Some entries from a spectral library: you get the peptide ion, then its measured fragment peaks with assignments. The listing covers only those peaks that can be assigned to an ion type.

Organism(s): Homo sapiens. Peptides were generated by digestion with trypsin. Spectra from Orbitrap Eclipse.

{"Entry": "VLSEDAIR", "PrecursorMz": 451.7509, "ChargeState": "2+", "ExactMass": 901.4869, "peak_mz": [86.096,102.054,175.119,185.164,213.158,359.241,474.267,603.308,690.343,803.425], "rel": [41,11,38,61,16,11,8,13,100,23], "annotation": ["Imm-L/I","Imm-E","y1","a2","b2","y3","y4","y5","y6","y7"]}
ID confidence: confident, 99%

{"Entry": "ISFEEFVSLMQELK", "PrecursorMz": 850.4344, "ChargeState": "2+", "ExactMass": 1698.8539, "peak_mz": [120.080,173.129,183.111,201.123,207.112,235.108,249.123,258.109,259.093,277.119,330.180,406.163,447.258,477.236,517.299,648.342,761.428,848.457,947.524,1094.590,1223.635,1352.671,1499.750,1500.752,1586.780], "rel": [51,11,9,19,14,20,21,10,20,33,20,22,13,9,18,28,19,100,86,68,50,34,17,19,19], "annotation": ["Imm-F","a2","b2-H2O","b2","int(SF-CO)","int(SF)","int(FE-CO)","int(QE)","int(EE)","int(FE)","b3-H2O","int(FEE)","int(FVSL)","b4","y4","y5","y6","y7","y8","y9","y10","y11","y12","y12 iso1","y13"]}
ID confidence: confident, 99%

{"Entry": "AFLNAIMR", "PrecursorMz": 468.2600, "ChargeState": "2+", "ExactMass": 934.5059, "peak_mz": [86.096,120.081,175.119,191.118,219.113,289.132,299.173,306.160,419.244,490.281,604.322,700.388,717.405,864.480], "rel": [61,49,18,71,37,6,9,9,10,23,67,8,100,6], "annotation": ["Imm-L/I","Imm-F","y1","a2","b2","y2-NH3","int(LNA)","y2","y3","y4","y5","y6-NH3","y6","y7"]}
ID confidence: confident, 99%